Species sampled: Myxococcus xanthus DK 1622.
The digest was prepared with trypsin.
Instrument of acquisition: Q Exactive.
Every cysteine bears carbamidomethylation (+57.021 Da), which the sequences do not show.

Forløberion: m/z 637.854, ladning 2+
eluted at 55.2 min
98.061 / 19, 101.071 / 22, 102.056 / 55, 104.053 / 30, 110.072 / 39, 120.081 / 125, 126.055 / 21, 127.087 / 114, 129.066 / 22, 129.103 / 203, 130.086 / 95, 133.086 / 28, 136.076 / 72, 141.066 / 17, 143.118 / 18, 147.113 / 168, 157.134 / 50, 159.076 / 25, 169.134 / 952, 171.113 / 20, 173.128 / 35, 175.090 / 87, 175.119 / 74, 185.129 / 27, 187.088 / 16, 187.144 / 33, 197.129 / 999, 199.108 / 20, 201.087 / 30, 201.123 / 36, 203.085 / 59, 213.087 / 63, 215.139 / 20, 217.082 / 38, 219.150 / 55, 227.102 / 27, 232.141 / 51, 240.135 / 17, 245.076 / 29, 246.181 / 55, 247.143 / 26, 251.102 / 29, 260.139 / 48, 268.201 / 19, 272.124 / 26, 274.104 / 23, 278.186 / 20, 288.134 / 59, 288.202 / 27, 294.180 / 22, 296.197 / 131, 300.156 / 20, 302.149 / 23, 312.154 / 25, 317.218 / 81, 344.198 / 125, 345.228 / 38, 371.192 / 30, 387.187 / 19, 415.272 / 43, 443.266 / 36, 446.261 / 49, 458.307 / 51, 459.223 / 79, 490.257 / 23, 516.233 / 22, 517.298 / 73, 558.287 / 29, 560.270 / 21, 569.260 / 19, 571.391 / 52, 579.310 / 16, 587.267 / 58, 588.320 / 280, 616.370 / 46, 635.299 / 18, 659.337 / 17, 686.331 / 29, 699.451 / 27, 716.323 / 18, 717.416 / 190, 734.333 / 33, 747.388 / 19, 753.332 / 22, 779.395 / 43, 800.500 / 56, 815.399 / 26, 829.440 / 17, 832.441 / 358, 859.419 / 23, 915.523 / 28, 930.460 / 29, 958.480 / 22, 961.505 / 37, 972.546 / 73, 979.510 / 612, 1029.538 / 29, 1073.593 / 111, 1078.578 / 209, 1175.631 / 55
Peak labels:
147.113,y1 +K
246.181,y2 +V
317.218,y3 +A
446.261,y4 +E
517.298,y5 +A
616.370,y6 +V
717.416,y7 +T
832.441,y8 +N(+0.98)
979.510,y9 +F
490.257,y9^2+
1078.578,y10 +V
1175.631,y11 +P
588.320,y11^2+
197.129,b2 +VP
296.197,b3 +V
443.266,b4 +F
558.287,b5 +N(+0.98)
659.337,b6 +T
829.440,b8 +VA
958.480,b9 +E
1029.538,b10 +A
129.103,y1-H2O
130.086,y1-NH3
961.505,y9-H2O
579.310,y11-H2O^2+
278.186,b3-H2O
169.134,a2
268.201,a3
415.272,a4
143.118,int(VA-CO)
171.113,int(VA)
173.128,int(TV-CO)
201.087,int(AE)
201.123,int(TV)
217.082,int(N(+0.98)T)
219.150,int(VF-CO)
247.143,int(VF)
272.124,int(AEA)
300.156,int(VAE)
344.198,int(PVF)
371.192,int(VAEA)
387.187,int(N(+0.98)TVA)
459.223,int(PVFN(+0.98))
560.270,int(PVFN(+0.98)T)
102.056,imm. E
120.081,imm. F
Candidate peptides:
#1 VPVFN(+0.98)TVAEAVK 99%
Calculated monoisotopic mass: 1273.6918 Da; Organism: Myxococcus xanthus; Neutral mass: 1273.693 Da; Order not fixed by the main ion series: none